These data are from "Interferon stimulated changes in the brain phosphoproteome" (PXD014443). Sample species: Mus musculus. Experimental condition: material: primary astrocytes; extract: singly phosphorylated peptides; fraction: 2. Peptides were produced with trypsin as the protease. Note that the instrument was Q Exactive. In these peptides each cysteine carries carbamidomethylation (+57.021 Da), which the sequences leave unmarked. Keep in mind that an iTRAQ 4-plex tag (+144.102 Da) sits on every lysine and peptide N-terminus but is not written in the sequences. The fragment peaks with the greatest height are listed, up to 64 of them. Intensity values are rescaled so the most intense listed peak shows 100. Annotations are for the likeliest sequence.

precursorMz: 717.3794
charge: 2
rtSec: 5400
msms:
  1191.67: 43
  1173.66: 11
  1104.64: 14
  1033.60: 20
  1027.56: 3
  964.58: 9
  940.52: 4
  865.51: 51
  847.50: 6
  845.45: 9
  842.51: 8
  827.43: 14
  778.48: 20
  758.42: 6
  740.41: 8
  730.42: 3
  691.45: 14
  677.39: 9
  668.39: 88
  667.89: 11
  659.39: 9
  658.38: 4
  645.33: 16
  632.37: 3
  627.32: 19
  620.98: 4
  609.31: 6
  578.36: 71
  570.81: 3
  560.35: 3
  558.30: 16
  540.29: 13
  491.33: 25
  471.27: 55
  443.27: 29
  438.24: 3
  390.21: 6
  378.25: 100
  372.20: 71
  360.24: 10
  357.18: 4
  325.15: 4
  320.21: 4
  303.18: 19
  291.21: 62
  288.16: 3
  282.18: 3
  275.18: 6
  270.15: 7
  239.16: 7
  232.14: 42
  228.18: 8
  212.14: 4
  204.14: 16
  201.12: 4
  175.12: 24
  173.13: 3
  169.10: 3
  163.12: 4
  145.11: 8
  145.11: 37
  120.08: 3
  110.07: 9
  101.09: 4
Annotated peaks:
cleaved tag 145.11
int SI-CO 173.13
int SI 201.12
a1+ 204.14
b1+ 232.14
int SSI-H2O 270.15
a2+ 275.18
int SSI 288.16
y1+ 291.21
b2+ 303.18
y2-H2O+ 360.24
b3-H3PO4+ 372.20
y2+ 378.25
b4-H3PO4+ 471.27
y3+ 491.33
b5-H3PO4+ 558.30
y4-H2O+ 560.35
y4+ 578.36
b6-H3PO4+ 645.33
precursor-H3PO4++ 668.39
y5+ 691.45
b7-H3PO4+ 758.42
y6+ 778.48
b8-H3PO4+ 845.45
y7-H2O+ 847.50
y7+ 865.51
y8+ 964.58
y9-H3PO4+ 1033.60
y10-H3PO4+ 1104.64
Possible identities:
1. SAS(ph)VSSISLSK	very high
Chemical formula: C52[13C]6H105N14[15N]2O23P
Calculated mass: 1432.7418 Da
Precursor mass error: +1.7 ppm
Share of listed intensity explained: 73%
Bond coverage: 10 of 10
Order not fixed by the main ion series: none